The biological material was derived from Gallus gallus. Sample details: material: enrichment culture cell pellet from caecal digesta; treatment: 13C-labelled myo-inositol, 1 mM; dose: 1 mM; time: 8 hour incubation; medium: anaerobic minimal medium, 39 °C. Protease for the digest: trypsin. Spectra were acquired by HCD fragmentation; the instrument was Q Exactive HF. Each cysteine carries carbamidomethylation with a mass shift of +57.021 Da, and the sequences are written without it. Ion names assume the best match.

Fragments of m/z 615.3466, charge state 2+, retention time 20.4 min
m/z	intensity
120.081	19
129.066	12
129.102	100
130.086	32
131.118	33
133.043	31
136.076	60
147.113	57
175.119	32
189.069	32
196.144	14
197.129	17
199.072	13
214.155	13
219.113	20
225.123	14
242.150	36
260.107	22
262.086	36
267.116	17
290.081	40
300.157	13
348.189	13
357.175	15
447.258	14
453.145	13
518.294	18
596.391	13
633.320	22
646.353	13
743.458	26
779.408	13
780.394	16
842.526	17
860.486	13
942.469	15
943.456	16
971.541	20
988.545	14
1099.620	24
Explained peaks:
- 147.11: y1 +K
- 348.19: y3 +NS
- 646.35: y6 +NAL
- 860.49: y8 +TL
- 988.55: y9 +Q
- 242.15: b2 +LQ
- 129.10: y1-H2O
- 130.09: y1-NH3
- 225.12: b2-NH3
- 214.16: a2
Interpretation: LQQTLNALNSK
Match confidence: very high
PTMs: none | Theoretical neutral mass: 1228.6776 Da | Matched intensity: 32% | Protein match: IQ motif containing GTPase activating protein 2 (IQGAP2, A0A8V0Y7K9) | Position in protein: 1504-1514 | Observed mass: 1228.679 Da | Order not shown by the fragments: L1-Q2, T4-L5, N6-L8, N9-S10
Probable co-eluting peptide: CEYFNAGGSVK (2+, m/z 616.27): b2 290.08, y5 447.26, b3 453.15, y6 518.29, y8 779.41, y9 942.47